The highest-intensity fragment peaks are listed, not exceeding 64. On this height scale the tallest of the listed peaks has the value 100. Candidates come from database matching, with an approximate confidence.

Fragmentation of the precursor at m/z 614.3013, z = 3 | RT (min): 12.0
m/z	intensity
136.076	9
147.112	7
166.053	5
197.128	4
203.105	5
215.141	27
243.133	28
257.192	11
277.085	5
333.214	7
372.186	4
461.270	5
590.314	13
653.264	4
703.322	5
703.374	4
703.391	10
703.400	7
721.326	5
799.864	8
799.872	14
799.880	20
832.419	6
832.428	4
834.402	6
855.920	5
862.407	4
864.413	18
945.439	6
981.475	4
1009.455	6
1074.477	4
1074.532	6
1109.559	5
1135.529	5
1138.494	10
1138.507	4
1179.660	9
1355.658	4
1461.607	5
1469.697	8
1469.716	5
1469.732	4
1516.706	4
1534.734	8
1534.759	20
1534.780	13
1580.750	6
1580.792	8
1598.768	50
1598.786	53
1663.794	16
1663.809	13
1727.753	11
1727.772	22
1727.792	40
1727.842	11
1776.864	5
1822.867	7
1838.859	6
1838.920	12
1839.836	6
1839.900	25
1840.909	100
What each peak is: y1 +K at 147.112 | y3 +SV at 333.214 | y4 +Q at 461.270 | y5 +E at 590.314 | y6 +I at 703.400 | y7 +E at 832.428 | y11 at 1355.658 | y12 +N at 1469.697 | y13 +E at 1598.768 | y13(2+) at 799.880 | y14 +E at 1727.792 | y14(2+) at 864.413 | b2 +LE at 243.133 | b3 +E at 372.186 | b7 at 862.407 | b8 +M[Oxidation] at 1009.455 | b9 +E at 1138.494 | y13-64 at 1534.759 | y13-18 at 1580.750 | y14-64 at 1663.794 | b8-64 at 945.439 | b9-64 at 1074.477 | a2 at 215.141 | a7 at 834.402 | Y immonium at 136.076
Proposed sequence: LEENRGYM[Oxidation]EIEQSVK (confidence 0.99)
Modified residues: oxidation on M8
Formula: C77H125N21O29S
Theoretical neutral mass: 1839.8673 Da
Error: +8.0 ppm
Matched intensity: 43%
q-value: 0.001
Organism: Homo sapiens
Precursor neutral mass: 1839.882 Da

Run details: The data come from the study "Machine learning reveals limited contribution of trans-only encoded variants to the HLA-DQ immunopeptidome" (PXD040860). Species sampled: Homo sapiens. No protease digestion was performed before the peptides were measured. Note that the instrument was TripleTOF 5600.